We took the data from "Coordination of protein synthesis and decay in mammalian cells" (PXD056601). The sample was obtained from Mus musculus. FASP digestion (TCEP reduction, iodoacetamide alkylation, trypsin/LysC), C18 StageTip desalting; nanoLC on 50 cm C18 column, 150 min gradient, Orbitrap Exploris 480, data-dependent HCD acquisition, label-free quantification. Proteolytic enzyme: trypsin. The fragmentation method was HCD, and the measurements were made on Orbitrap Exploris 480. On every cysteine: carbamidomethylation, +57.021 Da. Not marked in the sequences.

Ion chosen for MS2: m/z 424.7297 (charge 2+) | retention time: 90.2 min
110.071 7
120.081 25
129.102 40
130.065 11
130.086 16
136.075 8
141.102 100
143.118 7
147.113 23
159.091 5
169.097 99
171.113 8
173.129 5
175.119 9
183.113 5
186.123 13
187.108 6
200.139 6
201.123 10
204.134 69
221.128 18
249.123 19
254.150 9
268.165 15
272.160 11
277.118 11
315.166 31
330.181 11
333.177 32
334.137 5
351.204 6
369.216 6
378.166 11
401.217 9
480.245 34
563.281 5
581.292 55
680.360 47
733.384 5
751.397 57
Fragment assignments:
m/z 141.102: a2
m/z 169.097: b2
m/z 204.134: y2
m/z 751.397: y7
m/z 581.292: y5
m/z 680.360: y6
m/z 129.102: y1-H2O
m/z 480.245: y4
m/z 333.177: y3
m/z 315.166: y3-H2O
m/z 120.081: F immonium
m/z 147.113: y1
m/z 249.123: int TF
m/z 221.128: int TF-CO
m/z 130.086: y1-NH3
m/z 268.165: b3
m/z 186.123: y2-H2O
m/z 378.166: int TFE
m/z 272.160: int AVT
m/z 277.118: int FE
m/z 201.123: int VT
m/z 254.150: int AVT-H2O
m/z 171.113: int AV
m/z 143.118: int AV-CO
m/z 351.204: b4-H2O
m/z 369.216: b4
m/z 187.108: y2-NH3
m/z 563.281: y5-H2O
m/z 733.384: y7-H2O
m/z 173.129: int VT-CO
m/z 334.137: int FEG
m/z 183.113: int VT-H2O
ID: PAVTFEGK
Confidence: firm
PTMs: none | Molecular formula: C39H61N9O12 | Theoretical neutral mass: 847.4440 Da | Mass error: +1.0 ppm | Protein: UDP-N-acetylhexosamine pyrophosphorylase-like protein 1 (Uap1l1, Q3TW96) | Residues: 203-210 | Taxon: Mus musculus | Observed mass: 847.445 Da